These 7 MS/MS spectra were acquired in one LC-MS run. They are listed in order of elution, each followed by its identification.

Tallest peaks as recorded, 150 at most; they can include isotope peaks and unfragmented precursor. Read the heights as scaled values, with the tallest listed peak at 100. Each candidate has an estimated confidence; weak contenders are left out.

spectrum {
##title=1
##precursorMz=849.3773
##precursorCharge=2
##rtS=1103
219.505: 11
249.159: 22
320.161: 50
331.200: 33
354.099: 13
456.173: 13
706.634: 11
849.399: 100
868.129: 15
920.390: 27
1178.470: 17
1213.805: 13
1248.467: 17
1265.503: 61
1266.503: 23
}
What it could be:
1) GVYISEESNNNC(+57.02)PSK (high)
Elemental formula: C69H108N20O28S | Calculated monoisotopic mass: 1696.7363 Da
Peak identities: 320.161 b3; 331.200 y3; 920.390 y8; 1178.470 y10; 1248.467 y11-NH3; 1265.503 y11; 1266.503 y11 isotope

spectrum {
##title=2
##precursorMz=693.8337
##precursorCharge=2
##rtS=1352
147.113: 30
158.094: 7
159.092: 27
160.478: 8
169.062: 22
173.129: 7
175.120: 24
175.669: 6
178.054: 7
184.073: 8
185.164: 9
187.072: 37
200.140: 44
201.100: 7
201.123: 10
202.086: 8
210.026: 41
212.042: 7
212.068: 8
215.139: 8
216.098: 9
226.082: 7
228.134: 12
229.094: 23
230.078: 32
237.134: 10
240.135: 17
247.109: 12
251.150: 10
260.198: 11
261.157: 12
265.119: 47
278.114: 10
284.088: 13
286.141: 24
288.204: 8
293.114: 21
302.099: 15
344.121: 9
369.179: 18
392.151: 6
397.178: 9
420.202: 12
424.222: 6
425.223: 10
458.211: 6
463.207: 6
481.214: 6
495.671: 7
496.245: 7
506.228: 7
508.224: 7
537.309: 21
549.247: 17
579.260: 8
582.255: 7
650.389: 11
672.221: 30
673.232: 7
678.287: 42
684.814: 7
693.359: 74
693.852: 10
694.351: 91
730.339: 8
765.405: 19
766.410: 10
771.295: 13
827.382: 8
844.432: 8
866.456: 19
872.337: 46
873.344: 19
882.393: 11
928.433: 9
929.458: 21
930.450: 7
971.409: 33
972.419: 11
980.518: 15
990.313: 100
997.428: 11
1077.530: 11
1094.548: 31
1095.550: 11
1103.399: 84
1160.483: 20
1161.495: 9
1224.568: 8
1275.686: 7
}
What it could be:
1) YENNTDINYIK (very high)
Elemental formula: C61H91N15O22 | Calculated monoisotopic mass: 1385.6463 Da
Peak identities: 147.113 y1; 260.198 y2; 265.119 a2; 293.114 b2; 425.223 y7-NH3^2+; 537.309 y4; 650.389 y5; 866.456 y7; 980.518 y8; 1077.530 y9-NH3; 1094.548 y9; 1095.550 y9 isotope

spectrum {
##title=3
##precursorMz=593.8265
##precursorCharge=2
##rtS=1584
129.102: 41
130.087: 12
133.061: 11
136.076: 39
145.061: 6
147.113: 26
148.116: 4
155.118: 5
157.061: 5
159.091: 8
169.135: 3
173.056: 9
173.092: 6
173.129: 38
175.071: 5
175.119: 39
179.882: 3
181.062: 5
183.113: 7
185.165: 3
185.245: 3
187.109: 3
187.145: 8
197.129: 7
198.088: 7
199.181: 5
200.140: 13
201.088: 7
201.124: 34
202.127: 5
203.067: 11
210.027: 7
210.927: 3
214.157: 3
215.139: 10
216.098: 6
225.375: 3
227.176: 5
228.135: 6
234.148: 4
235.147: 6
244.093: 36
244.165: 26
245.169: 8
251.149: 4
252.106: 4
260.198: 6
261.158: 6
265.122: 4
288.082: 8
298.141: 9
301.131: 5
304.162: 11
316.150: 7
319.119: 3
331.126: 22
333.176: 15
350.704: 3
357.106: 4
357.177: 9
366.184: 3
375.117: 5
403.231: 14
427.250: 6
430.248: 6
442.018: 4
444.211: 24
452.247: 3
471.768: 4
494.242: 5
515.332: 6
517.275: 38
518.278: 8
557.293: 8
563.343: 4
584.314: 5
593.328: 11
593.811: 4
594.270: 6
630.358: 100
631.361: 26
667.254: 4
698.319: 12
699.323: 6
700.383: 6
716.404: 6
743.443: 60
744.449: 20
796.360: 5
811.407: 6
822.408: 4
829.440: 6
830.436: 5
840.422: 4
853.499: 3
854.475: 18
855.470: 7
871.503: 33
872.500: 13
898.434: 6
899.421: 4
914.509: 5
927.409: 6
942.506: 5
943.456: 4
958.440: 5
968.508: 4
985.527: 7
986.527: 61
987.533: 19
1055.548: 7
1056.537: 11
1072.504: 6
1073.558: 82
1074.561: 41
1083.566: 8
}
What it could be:
1) ISDQILNVER (very high)
Elemental formula: C50H87N15O18 | Calculated monoisotopic mass: 1185.6354 Da
Peak identities: 173.129 a2; 175.071 internal-SD-CO; 175.119 y1; 183.113 b2-H2O; 199.181 internal-IL-CO; 200.140 internal-LN-CO; 201.124 b2; 202.127 b2 isotope; 203.067 internal-SD; 216.098 internal-DQ-CO; 227.176 internal-IL; 228.135 internal-LN; 244.093 internal-DQ; 298.141 b3-H2O; 304.162 y2; 316.150 b3; 331.126 internal-SDQ; 357.177 internal-DQI; 403.231 y3; 427.250 y7-H2O^2+; 444.211 b4; 517.275 y4; 518.278 y4 isotope; 557.293 b5; 630.358 y5; 631.361 y5 isotope; 743.443 y6; 744.449 y6 isotope; 853.499 y7-H2O; 854.475 y7-NH3; 871.503 y7; 872.500 y7 isotope; 986.527 y8; 987.533 y8 isotope; 1055.548 y9-H2O; 1056.537 y9-NH3; 1073.558 y9; 1074.561 y9 isotope

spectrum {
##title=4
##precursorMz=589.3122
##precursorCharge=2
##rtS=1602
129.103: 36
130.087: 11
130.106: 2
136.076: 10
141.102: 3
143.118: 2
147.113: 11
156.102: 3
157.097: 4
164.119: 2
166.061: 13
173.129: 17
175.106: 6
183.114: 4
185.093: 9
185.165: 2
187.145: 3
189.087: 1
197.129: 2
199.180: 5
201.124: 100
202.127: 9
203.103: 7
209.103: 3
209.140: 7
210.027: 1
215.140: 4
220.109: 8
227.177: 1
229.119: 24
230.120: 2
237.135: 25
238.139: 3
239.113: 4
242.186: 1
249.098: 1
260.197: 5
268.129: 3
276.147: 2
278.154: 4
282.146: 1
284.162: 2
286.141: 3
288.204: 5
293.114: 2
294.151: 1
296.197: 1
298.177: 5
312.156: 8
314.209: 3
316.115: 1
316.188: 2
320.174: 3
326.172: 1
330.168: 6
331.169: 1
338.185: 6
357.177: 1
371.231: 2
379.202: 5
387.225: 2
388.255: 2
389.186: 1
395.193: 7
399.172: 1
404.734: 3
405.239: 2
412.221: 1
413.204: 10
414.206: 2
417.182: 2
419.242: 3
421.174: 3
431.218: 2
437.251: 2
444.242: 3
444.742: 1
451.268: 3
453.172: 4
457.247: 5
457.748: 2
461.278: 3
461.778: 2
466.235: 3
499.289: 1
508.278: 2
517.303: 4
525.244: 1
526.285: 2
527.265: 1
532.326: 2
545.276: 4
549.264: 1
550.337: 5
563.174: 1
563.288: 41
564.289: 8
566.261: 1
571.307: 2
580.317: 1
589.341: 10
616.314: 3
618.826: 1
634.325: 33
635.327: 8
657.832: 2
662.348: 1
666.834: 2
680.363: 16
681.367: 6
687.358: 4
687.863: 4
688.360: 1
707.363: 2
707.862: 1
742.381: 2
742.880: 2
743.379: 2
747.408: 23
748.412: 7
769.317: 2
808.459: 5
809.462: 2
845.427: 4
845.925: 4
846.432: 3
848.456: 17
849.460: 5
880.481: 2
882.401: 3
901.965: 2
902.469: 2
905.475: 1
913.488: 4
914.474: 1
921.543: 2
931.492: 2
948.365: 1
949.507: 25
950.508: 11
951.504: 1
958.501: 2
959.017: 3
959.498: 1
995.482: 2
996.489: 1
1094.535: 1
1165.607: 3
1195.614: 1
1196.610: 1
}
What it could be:
1) DITTLAPSTMK (very high)
Elemental formula: C50H88N12O18S | Calculated monoisotopic mass: 1176.6060 Da
Peak identities: 129.103 y1-H2O; 130.087 y1-NH3; 130.106 y1-H2O isotope; 147.113 y1; 157.097 internal-PS-CO; 185.093 internal-PS; 187.145 internal-IT-CO; 189.087 internal-ST; 197.129 internal-IT-H2O; 201.124 a2; 202.127 a2 isotope; 203.103 internal-TT; 215.140 internal-IT; 229.119 b2; 230.120 b2 isotope; 268.129 internal-PST-H2O; 278.154 y2; 282.146 y5^2+; 286.141 internal-PST; 298.177 internal-ITT-H2O; 312.156 b3-H2O; 316.188 internal-ITT; 330.168 b3; 331.169 b3 isotope; 357.177 internal-APST; 379.202 y3; 387.225 internal-TTLA; 413.204 b4-H2O; 414.206 b4-H2O isotope; 417.182 internal-PSTM; 431.218 b4; 466.235 y4; 526.285 b5-H2O; 545.276 y5-H2O; 563.288 y5; 564.289 y5 isotope; 616.314 y6-H2O; 634.325 y6; 635.327 y6 isotope; 747.408 y7; 748.412 y7 isotope; 848.456 y8; 849.460 y8 isotope; 931.492 y9-H2O; 949.507 y9; 950.508 y9 isotope; 951.504 y9 2nd isotope
Likely interfering peptide: VHTVLISTQHAEDIKYEQLK/4 at m/z 588.82, with 237.135 b2; 260.197 y2; 338.185 b3; 388.255 y3; 437.251 b4; 517.303 y4; 550.337 b5; 680.363 y5; 808.459 y6; 921.543 y7; 1165.607 y9

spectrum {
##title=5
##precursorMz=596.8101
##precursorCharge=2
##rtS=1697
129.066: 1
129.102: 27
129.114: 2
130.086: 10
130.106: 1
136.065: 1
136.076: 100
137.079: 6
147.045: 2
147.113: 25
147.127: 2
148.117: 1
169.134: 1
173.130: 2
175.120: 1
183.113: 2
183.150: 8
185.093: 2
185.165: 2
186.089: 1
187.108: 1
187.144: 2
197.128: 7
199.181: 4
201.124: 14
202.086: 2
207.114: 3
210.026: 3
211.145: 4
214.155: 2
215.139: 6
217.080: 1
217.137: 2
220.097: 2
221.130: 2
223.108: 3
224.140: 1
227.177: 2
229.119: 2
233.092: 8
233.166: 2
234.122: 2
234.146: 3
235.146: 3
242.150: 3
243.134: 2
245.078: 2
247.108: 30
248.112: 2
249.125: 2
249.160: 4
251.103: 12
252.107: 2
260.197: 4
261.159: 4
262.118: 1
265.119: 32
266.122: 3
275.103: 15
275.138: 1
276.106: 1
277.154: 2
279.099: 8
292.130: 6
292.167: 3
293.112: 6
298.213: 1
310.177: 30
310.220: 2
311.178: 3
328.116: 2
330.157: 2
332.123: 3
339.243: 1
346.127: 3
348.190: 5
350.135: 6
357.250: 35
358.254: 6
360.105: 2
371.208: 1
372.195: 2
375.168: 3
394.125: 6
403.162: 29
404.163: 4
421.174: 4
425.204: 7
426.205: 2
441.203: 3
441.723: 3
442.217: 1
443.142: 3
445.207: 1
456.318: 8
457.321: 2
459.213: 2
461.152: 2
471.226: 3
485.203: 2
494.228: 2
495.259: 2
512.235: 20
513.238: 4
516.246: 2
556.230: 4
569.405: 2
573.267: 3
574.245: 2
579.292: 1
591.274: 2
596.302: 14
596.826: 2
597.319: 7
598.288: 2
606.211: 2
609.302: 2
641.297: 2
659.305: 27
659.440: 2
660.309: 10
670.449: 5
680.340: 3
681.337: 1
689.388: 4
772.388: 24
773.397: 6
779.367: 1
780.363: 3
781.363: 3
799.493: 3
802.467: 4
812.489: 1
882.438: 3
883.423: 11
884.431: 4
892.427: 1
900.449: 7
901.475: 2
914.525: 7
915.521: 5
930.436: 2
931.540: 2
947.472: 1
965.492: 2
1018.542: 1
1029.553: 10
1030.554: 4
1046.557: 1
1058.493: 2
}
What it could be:
1) YDDETIVPLK (very high)
Elemental formula: C54H85N11O19 | Calculated monoisotopic mass: 1191.6023 Da
Peak identities: 129.102 y1-H2O; 130.086 y1-NH3; 130.106 y1-H2O isotope; 136.076 Y immonium; 137.079 Y immonium isotope; 147.113 y1; 148.117 y1 isotope; 251.103 a2; 252.107 a2 isotope; 260.197 y2; 279.099 b2; 328.116 internal-DET-H2O; 346.127 internal-DET; 357.250 y3; 358.254 y3 isotope; 360.105 internal-DDE; 394.125 b3; 456.318 y4; 457.321 y4 isotope; 461.152 internal-DDET; 569.405 y5; 606.211 b5-H2O; 670.449 y6; 799.493 y7; 914.525 y8; 915.521 y8 isotope; 1029.553 y9; 1030.554 y9 isotope
Likely interfering peptide: EYQLFSDYK/2 at m/z 596.78, with 293.112 b2; 310.177 y2; 421.174 b3; 425.204 y3; 512.235 y4; 659.305 y5; 772.388 y6; 900.449 y7

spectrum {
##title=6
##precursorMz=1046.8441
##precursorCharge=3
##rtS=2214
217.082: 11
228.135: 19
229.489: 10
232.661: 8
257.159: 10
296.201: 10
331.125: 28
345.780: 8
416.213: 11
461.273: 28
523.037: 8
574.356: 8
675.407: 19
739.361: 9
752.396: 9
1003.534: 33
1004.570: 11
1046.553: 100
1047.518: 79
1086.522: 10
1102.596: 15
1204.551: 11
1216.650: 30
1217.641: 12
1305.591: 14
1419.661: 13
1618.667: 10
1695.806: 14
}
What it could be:
1) TDNIYTSEHMLNFENINVDNVTISVQK (high)
Elemental formula: C135H212N36O48S | Calculated monoisotopic mass: 3137.4975 Da
Peak identities: 217.082 b2; 228.135 internal-NI; 257.159 y2-H2O; 331.125 b3; 461.273 y4; 574.356 y5; 675.407 y6; 1003.534 y9; 1102.596 y10; 1216.650 y11; 1305.591 b11

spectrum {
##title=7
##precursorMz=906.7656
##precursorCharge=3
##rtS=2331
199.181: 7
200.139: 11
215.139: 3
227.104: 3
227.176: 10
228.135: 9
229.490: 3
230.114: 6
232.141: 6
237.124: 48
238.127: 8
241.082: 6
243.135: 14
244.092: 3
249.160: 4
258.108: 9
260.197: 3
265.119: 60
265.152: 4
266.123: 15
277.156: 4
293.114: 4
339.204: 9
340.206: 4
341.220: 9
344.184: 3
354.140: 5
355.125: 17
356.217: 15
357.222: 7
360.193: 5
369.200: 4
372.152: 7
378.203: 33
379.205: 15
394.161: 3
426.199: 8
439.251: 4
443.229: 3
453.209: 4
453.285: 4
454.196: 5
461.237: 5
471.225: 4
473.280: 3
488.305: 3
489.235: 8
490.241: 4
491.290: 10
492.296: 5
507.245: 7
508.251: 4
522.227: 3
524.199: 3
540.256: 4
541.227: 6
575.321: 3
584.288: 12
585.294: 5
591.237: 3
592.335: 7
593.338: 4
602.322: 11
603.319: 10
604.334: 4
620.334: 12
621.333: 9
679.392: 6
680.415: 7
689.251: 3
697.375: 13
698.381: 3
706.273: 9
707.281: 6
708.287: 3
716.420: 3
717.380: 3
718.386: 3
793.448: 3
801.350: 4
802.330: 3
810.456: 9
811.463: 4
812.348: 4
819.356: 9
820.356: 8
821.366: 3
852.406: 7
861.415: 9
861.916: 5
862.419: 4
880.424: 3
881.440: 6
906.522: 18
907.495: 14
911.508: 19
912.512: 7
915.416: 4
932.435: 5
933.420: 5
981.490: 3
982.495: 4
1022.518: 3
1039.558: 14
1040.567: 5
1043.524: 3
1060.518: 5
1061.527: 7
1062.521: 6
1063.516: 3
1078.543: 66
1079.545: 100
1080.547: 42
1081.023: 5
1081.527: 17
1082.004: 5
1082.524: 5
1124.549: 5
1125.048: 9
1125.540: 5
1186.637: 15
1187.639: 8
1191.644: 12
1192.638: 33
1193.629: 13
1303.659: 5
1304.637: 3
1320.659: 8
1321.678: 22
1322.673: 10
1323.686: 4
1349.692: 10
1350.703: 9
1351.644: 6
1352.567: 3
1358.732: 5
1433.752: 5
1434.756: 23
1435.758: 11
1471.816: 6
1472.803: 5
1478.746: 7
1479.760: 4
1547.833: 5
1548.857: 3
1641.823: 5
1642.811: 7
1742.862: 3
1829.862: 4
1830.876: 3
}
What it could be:
1) QENVSPSFSTYEYFQTLINTHGR (very high)
Elemental formula: C121H176N32O40 | Calculated monoisotopic mass: 2717.2722 Da
Peak identities: 230.114 a2; 232.141 y2; 241.082 b2-NH3; 258.108 b2; 341.220 internal-LIN; 354.140 b3-H2O; 355.125 b3-NH3; 369.200 y3; 372.152 b3; 394.161 internal-TYE; 443.229 a4; 453.209 b4-H2O; 454.196 b4-NH3; 471.225 b4; 541.227 b5-NH3; 584.288 y5; 585.294 y5 isotope; 697.375 y6; 698.381 y6 isotope; 793.448 y7-NH3; 810.456 y7; 811.463 y7 isotope; 911.508 y8; 912.512 y8 isotope; 1022.518 y9-NH3; 1039.558 y9; 1040.567 y9 isotope; 1081.023 y18^2+; 1124.549 y19^2+; 1125.048 y19^2+ isotope; 1125.540 y19^2+ 2nd isotope; 1186.637 y10; 1187.639 y10 isotope; 1349.692 y11; 1350.703 y11 isotope; 1352.567 b12-NH3; 1478.746 y12; 1479.760 y12 isotope; 1641.823 y13; 1742.862 y14; 1829.862 y15; 1830.876 y15 isotope
Likely interfering peptide: TYILELPTYNDDIIK/2 at m/z 905.98, with 260.197 y2; 265.119 b2; 378.203 b3; 491.290 b4; 620.334 b5; 717.380 y6; 981.490 y8; 1078.543 y9; 1433.752 y12

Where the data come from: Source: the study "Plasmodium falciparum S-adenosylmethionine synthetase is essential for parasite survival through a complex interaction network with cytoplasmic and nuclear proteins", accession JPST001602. Conditions of this sample: organism: Plasmodium falciparum; strain: NF54; extract: streptavidin pull-down of biotinylated proteins; method: nanoLC-MS/MS Orbitrap Exploris 480 DDA positive mode. The sample was digested using trypsin. The experiment used HCD for fragmentation.